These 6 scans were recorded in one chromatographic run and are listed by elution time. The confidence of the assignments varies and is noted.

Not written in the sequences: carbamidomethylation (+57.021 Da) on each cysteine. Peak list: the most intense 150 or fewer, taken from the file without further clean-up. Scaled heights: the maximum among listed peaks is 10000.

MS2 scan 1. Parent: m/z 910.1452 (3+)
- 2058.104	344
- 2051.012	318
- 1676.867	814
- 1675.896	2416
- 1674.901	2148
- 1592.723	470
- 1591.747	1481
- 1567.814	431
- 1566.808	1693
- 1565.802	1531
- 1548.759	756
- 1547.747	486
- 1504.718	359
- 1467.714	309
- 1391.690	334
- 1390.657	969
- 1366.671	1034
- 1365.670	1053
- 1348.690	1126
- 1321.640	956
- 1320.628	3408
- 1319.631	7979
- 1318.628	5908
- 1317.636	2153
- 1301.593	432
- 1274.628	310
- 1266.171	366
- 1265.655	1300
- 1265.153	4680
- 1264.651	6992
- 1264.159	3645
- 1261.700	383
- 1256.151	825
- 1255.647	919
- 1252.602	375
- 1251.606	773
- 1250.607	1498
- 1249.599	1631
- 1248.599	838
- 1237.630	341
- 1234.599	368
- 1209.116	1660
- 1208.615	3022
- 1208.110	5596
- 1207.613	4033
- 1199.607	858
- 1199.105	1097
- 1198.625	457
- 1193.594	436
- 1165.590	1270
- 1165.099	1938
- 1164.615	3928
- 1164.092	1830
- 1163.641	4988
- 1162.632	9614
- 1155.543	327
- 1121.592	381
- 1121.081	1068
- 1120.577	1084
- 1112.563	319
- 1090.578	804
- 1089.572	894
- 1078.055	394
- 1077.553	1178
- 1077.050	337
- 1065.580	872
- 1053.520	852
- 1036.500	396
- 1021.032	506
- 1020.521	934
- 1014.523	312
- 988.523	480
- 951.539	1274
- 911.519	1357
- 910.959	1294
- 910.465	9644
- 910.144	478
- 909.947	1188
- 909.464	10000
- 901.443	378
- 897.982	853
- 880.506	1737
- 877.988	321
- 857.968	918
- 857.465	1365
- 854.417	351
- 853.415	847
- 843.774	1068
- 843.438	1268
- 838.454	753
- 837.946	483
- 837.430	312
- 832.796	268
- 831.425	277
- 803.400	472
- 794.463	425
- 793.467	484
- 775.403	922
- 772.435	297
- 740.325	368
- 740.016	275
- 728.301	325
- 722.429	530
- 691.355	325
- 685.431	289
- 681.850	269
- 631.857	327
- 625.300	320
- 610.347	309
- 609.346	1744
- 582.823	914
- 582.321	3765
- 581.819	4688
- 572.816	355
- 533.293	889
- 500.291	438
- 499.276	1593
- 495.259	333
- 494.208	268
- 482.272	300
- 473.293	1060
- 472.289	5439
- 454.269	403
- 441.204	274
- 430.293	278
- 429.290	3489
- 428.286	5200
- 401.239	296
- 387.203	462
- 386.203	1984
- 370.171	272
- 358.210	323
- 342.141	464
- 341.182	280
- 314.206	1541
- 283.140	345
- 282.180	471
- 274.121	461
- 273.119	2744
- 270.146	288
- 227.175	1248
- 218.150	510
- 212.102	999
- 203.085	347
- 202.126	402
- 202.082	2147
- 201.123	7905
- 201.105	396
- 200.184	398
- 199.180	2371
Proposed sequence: TVLSSSLNNHPQTSVPNASALHPSLR with an M+1 precursor, 0.90
Fragment annotation:
y4 472.289
y5 609.346
y6 722.429
y7 793.467
y8 880.506
y9 951.539
y10 1065.580
y10²⁺ 533.293
y11 1162.632
y11²⁺ 581.819
y12 1261.700
y16 1674.901
y16²⁺ 837.946
y19²⁺ 1020.521
y20²⁺ 1077.050
y21²⁺ 1120.577
y22²⁺ 1164.092
y23²⁺ 1207.613
y24²⁺ 1264.159
b2 201.123
b3 314.206
b4 401.239
b10 1053.520
b15 1565.802
y3-NH3 358.210
y11-H2O²⁺ 572.816
y23-NH3²⁺ 1199.105
y24-NH3²⁺ 1255.647
b10-NH3 1036.500
b15-NH3 1548.759
internal PN 212.102
internal NAS 273.119
internal PNA 283.140
internal PNAS 370.171
b2 isotope 202.126
internal NAS isotope 274.121
y4 isotope 473.293
y11²⁺ isotope 582.321
y11²⁺ 2nd isotope 582.823
y5 isotope 610.347
y7 isotope 794.463
y16²⁺ isotope 838.454
y19²⁺ isotope 1021.032
y20²⁺ isotope 1077.553
y20²⁺ 2nd isotope 1078.055
y21²⁺ isotope 1121.081
y21²⁺ 2nd isotope 1121.592
y11 isotope 1163.641
y23-NH3²⁺ isotope 1199.607
y23²⁺ isotope 1208.110
y23²⁺ 2nd isotope 1208.615
y23²⁺ 3rd isotope 1209.116
y24-NH3²⁺ isotope 1256.151
y24²⁺ isotope 1264.651
y24²⁺ 2nd isotope 1265.153
y24²⁺ 3rd isotope 1265.655
b15 isotope 1566.808
b15 2nd isotope 1567.814
y16 isotope 1675.896

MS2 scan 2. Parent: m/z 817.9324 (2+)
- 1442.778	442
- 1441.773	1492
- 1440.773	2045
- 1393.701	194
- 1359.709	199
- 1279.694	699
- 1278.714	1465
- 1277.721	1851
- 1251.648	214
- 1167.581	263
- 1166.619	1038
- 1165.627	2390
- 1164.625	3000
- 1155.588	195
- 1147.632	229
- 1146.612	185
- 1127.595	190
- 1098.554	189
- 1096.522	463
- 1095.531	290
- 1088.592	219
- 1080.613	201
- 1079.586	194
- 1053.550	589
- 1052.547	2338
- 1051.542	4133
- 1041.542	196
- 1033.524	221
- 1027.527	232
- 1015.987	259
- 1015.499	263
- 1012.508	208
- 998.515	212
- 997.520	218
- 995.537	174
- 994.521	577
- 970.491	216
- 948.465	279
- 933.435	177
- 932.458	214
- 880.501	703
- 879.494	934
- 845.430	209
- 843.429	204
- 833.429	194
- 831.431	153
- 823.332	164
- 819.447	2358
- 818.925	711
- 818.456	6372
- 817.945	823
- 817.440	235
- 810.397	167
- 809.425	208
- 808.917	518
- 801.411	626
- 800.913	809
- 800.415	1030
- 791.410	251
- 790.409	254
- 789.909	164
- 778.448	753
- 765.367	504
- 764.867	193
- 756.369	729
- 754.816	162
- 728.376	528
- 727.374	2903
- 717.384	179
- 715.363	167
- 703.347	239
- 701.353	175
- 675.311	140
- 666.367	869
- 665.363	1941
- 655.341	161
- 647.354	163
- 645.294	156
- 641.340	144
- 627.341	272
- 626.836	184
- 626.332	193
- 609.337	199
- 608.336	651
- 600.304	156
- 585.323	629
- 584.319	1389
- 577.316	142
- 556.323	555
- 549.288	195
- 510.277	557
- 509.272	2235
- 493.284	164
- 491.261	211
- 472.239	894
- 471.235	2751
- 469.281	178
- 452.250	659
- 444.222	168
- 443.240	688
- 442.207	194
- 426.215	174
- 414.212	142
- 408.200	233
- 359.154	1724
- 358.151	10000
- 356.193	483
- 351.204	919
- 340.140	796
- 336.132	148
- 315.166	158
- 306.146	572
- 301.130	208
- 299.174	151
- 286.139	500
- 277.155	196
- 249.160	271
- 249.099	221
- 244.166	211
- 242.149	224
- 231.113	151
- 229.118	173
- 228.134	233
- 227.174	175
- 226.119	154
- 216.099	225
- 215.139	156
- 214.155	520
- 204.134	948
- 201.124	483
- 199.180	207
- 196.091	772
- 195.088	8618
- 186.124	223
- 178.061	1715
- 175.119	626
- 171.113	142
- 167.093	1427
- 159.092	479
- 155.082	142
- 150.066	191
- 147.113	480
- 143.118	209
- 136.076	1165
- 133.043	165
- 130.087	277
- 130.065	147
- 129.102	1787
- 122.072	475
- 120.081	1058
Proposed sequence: GHYILGDTLGVGTFGK, 0.99
Fragment annotation:
y1 147.113
y2 204.134
y3 351.204
y4 452.250
y5 509.272
y6 608.336
y7 665.363
y8 778.448
y9 879.494
y10 994.521
y11 1051.542
y12 1164.625
y13 1277.721
y14 1440.773
b2 195.088
b3 358.151
b4 471.235
b5 584.319
b6 641.340
b7 756.369
b9 970.491
b10 1027.527
y1-H2O 129.102
y1-NH3 130.087
y2-H2O 186.124
y5-H2O 491.261
y7-H2O 647.354
y11-H2O 1033.524
y12-H2O 1146.612
b3-H2O 340.140
a2 167.093
a4 443.240
a5 556.323
a7 728.376
internal LG-CO 143.118
internal LG 171.113
internal IL-CO 199.180
internal TL 215.139
internal IL 227.174
internal YI-CO 249.160
internal YI 277.155
internal LGD 286.139
internal HY 301.130
internal GTF 306.146
internal GVGT 315.166
internal HYI 414.212
imm(F) 120.081
imm(Y) 136.076
b2 isotope 196.091
b3 isotope 359.154
b4 isotope 472.239
y5 isotope 510.277
b5 isotope 585.323
y6 isotope 609.337
y7 isotope 666.367
y9 isotope 880.501
y11 isotope 1052.547
y11 2nd isotope 1053.550
y12 isotope 1165.627
y13 isotope 1278.714
y14 isotope 1441.773
y14 2nd isotope 1442.778

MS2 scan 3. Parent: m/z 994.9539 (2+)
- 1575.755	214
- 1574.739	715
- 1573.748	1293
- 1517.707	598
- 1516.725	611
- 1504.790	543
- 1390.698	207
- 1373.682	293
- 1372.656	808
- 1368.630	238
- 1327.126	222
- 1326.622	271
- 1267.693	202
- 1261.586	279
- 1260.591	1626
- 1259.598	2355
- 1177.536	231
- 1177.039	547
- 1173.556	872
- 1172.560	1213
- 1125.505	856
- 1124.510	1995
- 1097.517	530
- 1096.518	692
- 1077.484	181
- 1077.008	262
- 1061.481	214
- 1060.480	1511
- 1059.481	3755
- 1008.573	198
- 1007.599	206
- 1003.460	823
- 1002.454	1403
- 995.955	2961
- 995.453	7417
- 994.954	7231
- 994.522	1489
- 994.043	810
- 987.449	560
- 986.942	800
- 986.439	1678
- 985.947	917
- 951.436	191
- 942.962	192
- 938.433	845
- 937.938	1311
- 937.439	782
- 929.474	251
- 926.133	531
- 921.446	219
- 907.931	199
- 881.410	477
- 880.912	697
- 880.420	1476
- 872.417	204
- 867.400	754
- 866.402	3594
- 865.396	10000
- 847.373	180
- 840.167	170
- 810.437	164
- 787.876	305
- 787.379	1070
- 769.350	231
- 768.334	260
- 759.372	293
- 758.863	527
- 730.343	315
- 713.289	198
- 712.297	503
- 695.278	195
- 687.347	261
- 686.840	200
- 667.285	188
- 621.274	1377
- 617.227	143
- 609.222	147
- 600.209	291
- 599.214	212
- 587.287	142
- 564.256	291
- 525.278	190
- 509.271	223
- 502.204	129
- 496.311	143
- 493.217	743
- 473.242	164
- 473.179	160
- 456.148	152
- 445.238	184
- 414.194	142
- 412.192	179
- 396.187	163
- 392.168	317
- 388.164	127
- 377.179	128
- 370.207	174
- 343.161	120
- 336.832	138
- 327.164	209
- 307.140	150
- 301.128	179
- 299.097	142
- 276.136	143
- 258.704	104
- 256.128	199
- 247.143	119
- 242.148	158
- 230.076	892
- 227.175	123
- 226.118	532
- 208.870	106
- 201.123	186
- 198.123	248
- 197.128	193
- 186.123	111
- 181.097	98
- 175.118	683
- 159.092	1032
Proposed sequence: N[Deamidated]NWGGSLSLGHPFGATGCR, 0.70 / NN[Deamidated]WGGSLSLGHPFGATGCR, 0.30
Fragment annotation (best match):
y1 175.118
y3 392.168
y4 493.217
y5 564.256
y6 621.274
y7 768.334
y8 865.396
y9 1002.454
y10 1059.481
y11 1172.560
y12 1259.598
y13²⁺ 686.840
y15 1516.725
y15²⁺ 758.863
y16 1573.748
y16²⁺ 787.379
y17²⁺ 880.420
y18²⁺ 937.439
b2 230.076
b4 473.179
b6 617.227
b11 1124.510
b13 1368.630
b4-NH3 456.148
b6-H2O 599.214
b6-NH3 600.209
b7-H2O 712.297
b7-NH3 713.289
a3 388.164
a11 1096.518
precursor-H2O²⁺ 985.947
precursor-NH3²⁺ 986.439
precursor²⁺ 994.954
internal SL 201.123
internal FGA 276.136
internal NW 301.128
internal FGAT 377.179
imm(W) 159.092
y13²⁺ isotope 687.347
y16²⁺ isotope 787.876
y8 isotope 866.402
y8 2nd isotope 867.400
y18²⁺ isotope 937.938
y18²⁺ 2nd isotope 938.433
precursor-NH3²⁺ isotope 986.942
precursor-NH3²⁺ 2nd isotope 987.449
precursor²⁺ isotope 995.453
precursor²⁺ 2nd isotope 995.955
y9 isotope 1003.460
y10 isotope 1060.480
y10 2nd isotope 1061.481
a11 isotope 1097.517
b11 isotope 1125.505
y11 isotope 1173.556
y12 isotope 1260.591
y12 2nd isotope 1261.586
y16 isotope 1574.739
y16 2nd isotope 1575.755

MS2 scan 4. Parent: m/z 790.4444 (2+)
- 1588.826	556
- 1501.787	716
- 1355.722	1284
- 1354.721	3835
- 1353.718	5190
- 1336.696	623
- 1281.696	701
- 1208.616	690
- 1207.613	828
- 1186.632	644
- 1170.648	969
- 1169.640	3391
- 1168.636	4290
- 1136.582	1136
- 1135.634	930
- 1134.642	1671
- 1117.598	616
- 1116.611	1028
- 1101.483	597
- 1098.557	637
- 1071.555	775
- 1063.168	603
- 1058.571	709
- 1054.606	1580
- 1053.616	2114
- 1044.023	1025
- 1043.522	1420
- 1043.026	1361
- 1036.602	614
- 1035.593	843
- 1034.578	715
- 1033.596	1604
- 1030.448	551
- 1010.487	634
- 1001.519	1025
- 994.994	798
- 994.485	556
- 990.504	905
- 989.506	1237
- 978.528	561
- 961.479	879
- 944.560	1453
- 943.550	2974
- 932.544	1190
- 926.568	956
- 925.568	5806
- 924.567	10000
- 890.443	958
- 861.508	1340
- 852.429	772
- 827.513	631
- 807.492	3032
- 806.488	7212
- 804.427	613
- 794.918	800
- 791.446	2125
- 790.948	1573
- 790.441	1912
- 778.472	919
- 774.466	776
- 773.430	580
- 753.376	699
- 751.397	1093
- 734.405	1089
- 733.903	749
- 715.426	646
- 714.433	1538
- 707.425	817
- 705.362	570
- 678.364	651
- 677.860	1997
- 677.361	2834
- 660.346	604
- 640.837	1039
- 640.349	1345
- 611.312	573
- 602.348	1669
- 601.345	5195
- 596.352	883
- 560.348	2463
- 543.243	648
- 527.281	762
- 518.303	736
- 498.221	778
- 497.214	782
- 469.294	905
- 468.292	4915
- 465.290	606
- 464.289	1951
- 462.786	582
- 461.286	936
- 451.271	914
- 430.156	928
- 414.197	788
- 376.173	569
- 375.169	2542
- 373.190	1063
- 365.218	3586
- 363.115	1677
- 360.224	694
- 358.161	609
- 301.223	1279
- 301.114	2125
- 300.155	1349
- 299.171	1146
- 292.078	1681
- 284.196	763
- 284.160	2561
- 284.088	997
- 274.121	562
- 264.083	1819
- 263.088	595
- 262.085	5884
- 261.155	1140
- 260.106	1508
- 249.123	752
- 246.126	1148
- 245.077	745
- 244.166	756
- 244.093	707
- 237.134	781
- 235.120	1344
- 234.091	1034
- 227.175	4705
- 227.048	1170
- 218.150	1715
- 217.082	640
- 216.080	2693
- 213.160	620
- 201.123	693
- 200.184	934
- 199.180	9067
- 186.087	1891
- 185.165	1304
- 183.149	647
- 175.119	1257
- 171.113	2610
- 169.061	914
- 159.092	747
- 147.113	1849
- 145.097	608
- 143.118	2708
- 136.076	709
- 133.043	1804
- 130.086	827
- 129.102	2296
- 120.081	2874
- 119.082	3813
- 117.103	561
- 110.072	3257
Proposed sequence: LLGQDEPLIHVFAK, 0.99
Fragment annotation:
y1 147.113
y2 218.150
y3 365.218
y4 464.289
y5 601.345
y6 714.433
y7 827.513
y8 924.567
y8²⁺ 462.786
y9 1053.616
y10 1168.636
y12 1353.718
y12²⁺ 677.361
y13²⁺ 733.903
b2 227.175
b3 284.196
b5 527.281
b7 753.376
b10 1116.611
y1-H2O 129.102
y1-NH3 130.086
y2-NH3 201.123
y9-H2O 1035.593
y9-H2O²⁺ 518.303
y12-NH3 1336.696
a2 199.180
precursor²⁺ 790.441
internal LGQ 299.171
internal GQD 301.114
internal LGQD 414.197
internal GQDE 430.156
internal PLIH 461.286
internal PLIHVF 707.425
imm(H) 110.072
imm(F) 120.081
a2 isotope 200.184
y4 isotope 465.290
y5 isotope 602.348
y12²⁺ isotope 677.860
y12²⁺ 2nd isotope 678.364
y13²⁺ isotope 734.405
precursor²⁺ isotope 790.948
precursor²⁺ 2nd isotope 791.446
y8 isotope 925.568
y8 2nd isotope 926.568
y9-H2O isotope 1036.602
y10 isotope 1169.640
y10 2nd isotope 1170.648
y12 isotope 1354.721
y12 2nd isotope 1355.722

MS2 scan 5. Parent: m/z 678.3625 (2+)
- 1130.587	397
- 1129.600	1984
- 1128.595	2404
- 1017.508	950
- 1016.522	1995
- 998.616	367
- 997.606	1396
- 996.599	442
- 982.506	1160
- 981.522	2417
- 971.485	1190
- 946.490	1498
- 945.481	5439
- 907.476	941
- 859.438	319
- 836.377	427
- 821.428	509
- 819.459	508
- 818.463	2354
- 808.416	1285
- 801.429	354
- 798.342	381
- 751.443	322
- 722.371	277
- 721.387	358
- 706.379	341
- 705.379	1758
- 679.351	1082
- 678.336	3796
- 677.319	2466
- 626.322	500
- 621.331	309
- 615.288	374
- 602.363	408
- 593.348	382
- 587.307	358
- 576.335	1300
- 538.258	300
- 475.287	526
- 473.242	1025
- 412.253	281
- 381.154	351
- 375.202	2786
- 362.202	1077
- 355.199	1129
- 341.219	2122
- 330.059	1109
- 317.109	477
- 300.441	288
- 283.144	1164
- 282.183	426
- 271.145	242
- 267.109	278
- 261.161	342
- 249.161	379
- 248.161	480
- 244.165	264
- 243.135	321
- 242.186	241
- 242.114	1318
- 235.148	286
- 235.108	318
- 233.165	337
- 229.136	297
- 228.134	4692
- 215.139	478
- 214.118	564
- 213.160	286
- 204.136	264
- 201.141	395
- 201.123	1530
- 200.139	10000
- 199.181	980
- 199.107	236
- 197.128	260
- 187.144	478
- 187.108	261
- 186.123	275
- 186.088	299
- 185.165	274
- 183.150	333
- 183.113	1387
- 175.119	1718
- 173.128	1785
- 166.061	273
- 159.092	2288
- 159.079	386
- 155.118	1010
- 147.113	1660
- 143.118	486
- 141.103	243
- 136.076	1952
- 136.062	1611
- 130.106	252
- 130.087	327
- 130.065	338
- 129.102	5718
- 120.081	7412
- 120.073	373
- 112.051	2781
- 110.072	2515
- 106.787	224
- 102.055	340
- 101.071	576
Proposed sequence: NLFYLETLNTK, 0.99
Fragment annotation:
y1 147.113
y2 248.161
y3 362.202
y4 475.287
y5 576.335
y6 705.379
y7 818.463
y8 981.522
y9 1128.595
b2 228.134
b3 375.202
b4 538.258
y1-H2O 129.102
y1-NH3 130.087
y7-NH3 801.429
a2 200.139
internal TL-CO 187.144
internal TL-H2O 197.128
internal TL 215.139
internal LF-CO 233.165
internal LE 243.135
internal LF 261.161
imm(E) 102.055
imm(F) 120.081
imm(Y) 136.076
y1-H2O isotope 130.106
a2 isotope 201.141
b2 isotope 229.136
y6 isotope 706.379
y7 isotope 819.459
y9 isotope 1129.600

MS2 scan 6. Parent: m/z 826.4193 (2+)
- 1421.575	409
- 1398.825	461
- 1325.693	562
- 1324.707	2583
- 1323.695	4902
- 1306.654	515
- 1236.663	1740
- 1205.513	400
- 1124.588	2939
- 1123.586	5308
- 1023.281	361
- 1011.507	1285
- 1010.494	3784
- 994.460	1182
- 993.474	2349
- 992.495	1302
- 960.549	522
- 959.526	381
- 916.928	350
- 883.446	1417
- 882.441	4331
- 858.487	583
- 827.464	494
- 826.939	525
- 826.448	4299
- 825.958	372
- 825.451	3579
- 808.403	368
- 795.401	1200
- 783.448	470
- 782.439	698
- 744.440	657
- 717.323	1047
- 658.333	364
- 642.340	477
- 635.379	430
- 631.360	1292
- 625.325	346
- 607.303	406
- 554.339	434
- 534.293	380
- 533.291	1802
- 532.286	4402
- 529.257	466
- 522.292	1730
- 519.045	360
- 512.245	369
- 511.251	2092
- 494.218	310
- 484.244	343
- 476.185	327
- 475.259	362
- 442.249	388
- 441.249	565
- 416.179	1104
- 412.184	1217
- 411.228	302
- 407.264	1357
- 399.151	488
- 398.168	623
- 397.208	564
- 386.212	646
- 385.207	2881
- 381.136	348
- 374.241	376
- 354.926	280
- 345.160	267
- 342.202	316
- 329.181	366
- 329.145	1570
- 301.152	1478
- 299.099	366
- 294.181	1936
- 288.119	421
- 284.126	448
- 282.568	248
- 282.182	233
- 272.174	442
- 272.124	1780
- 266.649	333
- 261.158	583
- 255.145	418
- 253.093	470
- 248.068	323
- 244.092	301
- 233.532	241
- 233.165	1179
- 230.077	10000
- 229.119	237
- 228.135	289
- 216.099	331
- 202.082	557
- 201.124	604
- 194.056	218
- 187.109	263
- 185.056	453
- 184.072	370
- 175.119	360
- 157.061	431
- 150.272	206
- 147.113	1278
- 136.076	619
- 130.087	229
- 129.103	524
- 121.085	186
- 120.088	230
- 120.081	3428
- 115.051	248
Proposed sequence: NN[Deamidated]VSLLQSCIDLFK, 0.75 / N[Deamidated]NVSLLQSCIDLFK, 0.25
Fragment annotation (best match):
y1 147.113
y2 294.181
y3 407.264
y4 522.292
y5 635.379
y6 795.401
y7 882.441
y8 1010.494
y9 1123.586
y10 1236.663
y11 1323.695
b2 230.077
b3 329.145
b4 416.179
b5 529.257
b6 642.340
y1-H2O 129.103
y1-NH3 130.087
y8-H2O 992.495
y8-NH3 993.474
y11-NH3 1306.654
b4-H2O 398.168
b4-NH3 399.151
b5-H2O 511.251
b6-NH3 625.325
a2 202.082
a3 301.152
internal VS 187.109
internal SL 201.124
internal QS 216.099
internal ID 229.119
internal LF-CO 233.165
internal SC 248.068
internal LF 261.158
internal LQS 329.181
internal IDL 342.202
imm(F) 120.081
imm(F) isotope 121.085
y7 isotope 883.446
y9 isotope 1124.588
y11 isotope 1324.707

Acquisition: Taxonomy: Homo sapiens. Recorded for this sample: run type: fraction series; strain: Hep3B; material: cells; health: hepatocellular carcinoma; method: Q Exactive, data-dependent LC-MS/MS; fraction: fraction 13. The data were collected using HCD fragmentation.